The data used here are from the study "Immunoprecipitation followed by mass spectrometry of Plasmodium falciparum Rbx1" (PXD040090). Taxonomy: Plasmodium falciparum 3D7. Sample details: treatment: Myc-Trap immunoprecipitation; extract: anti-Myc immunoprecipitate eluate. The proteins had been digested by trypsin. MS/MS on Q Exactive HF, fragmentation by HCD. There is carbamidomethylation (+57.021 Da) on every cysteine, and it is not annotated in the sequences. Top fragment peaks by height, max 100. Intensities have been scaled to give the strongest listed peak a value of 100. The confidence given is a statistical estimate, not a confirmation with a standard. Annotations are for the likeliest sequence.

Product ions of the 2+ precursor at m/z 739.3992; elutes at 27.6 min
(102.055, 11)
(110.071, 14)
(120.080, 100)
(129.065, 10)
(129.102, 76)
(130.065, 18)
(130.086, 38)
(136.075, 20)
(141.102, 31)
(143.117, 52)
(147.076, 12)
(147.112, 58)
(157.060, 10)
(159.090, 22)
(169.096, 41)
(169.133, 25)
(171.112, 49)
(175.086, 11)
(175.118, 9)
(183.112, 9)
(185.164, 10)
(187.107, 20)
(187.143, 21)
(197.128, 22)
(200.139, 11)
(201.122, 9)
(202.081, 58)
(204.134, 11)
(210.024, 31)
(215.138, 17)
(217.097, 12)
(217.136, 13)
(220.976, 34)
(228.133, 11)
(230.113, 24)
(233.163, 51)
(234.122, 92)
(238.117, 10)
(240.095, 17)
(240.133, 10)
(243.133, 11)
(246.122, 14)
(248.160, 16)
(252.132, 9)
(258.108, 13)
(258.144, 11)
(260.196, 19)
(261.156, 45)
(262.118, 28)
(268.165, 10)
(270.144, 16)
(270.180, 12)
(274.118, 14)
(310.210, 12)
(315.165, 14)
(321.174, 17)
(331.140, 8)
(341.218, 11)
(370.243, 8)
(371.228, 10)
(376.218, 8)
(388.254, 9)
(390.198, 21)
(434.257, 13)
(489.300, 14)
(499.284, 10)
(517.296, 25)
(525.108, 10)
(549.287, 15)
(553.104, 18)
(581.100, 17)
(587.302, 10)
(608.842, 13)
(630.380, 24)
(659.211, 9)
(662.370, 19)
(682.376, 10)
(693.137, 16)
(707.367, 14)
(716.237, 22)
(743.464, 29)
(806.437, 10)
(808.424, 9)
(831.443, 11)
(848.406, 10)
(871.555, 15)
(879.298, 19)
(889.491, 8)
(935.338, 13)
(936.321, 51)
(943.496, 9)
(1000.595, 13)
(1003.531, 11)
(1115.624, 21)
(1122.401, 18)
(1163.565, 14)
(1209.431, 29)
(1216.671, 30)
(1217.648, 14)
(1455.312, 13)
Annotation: 102.055 -> imm. E | 120.080 -> imm. F | 129.102 -> y1-H2O+ | 130.086 -> y1-NH3+ | 147.112 -> y1+ | 234.122 -> a2+ | 260.196 -> y2+ | 262.118 -> b2+ | 370.243 -> y3-H2O+ | 371.228 -> y3-NH3+ | 388.254 -> y3+ | 499.284 -> y4-H2O+ | 517.296 -> y4+ | 608.842 -> y10++ | 630.380 -> y5+ | 682.376 -> y11++ | 743.464 -> y6+ | 848.406 -> b7+ | 871.555 -> y7+ | 943.496 -> b8-H2O+ | 1000.595 -> y8+ | 1115.624 -> y9+ | 1216.671 -> y10+
Peptide call: NFTDEKLIEQLK - high, 99%
Modifications: none
Chemical formula: C66H108N16O22
Calculated monoisotopic mass: 1476.7824 Da
Precursor error: +1.0 ppm
Share of listed intensity explained: 32%
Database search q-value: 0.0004
Protein's organism: Plasmodium falciparum
Measured neutral mass: 1476.784 Da
Order taken from the database: none